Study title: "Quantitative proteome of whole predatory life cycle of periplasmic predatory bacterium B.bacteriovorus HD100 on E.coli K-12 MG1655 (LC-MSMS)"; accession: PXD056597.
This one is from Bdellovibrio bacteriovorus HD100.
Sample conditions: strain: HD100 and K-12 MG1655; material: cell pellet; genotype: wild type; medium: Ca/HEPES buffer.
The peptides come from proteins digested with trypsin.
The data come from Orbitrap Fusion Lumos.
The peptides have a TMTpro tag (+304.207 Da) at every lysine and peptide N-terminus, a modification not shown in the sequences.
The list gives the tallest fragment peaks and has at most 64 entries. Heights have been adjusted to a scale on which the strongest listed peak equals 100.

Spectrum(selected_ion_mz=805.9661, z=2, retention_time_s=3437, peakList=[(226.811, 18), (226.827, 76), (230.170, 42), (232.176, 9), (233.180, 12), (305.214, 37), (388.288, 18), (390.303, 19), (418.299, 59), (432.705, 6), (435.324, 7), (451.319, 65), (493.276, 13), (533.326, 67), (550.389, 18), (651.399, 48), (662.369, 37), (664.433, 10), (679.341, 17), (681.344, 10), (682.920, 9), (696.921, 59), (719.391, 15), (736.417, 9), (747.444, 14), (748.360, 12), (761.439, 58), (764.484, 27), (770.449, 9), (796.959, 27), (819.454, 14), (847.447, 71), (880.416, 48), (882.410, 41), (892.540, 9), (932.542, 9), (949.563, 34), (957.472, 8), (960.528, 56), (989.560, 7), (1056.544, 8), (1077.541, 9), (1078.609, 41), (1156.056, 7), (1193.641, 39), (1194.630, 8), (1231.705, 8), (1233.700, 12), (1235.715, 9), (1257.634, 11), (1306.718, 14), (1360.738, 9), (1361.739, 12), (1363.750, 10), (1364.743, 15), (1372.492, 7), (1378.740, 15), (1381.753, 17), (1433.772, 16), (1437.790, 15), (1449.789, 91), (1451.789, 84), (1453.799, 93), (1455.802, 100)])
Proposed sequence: LDEGQLKEA [high]
Backbone bonds with an ion: 8 of 8 | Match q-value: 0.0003 | From protein: ABC-type transporter, ATP-binding protein (Bd0341, Q6MQW2) | Protein positions: 213-221 | Species: Bdellovibrio bacteriovorus | Neutral mass: 1609.918 Da
Fragment matches: 305.214 cleaved tag, 390.303 a1, 418.299 b1, 533.326 b2, 651.399 y3, 662.369 b3, 696.921 b7++, 719.391 b4, 761.439 b8++, 764.484 y4, 796.959 p-H2O++, 819.454 a5, 847.447 b5, 892.540 y5, 932.542 y6-NH3, 949.563 y6, 960.528 b6, 1078.609 y7, 1193.641 y8